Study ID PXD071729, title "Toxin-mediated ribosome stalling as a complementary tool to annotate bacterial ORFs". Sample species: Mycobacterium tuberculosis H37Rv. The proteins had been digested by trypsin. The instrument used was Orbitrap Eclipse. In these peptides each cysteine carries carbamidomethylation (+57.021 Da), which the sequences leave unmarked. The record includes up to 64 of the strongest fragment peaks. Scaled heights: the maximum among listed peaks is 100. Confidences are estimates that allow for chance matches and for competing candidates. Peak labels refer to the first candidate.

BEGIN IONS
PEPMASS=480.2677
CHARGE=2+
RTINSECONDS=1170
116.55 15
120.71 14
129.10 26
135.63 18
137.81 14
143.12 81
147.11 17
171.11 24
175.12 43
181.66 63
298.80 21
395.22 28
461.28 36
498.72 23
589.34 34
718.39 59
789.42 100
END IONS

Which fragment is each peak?
* 175.12 = y1+
* 461.28 = y4+
* 589.34 = y5+
* 718.39 = y6+
* 789.42 = y7+
* 395.22 = y7++
* 171.11 = b2+
* 143.12 = a2+

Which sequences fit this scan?
GLAEQTGKR [99%]

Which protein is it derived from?
GDSL-like esterase Rv1075c (Rv1075c, O53423), residues 101 to 109.

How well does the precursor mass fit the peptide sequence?
m/z calculated: 480.2671. Resulting error: +1.3 ppm.

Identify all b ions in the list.
b2.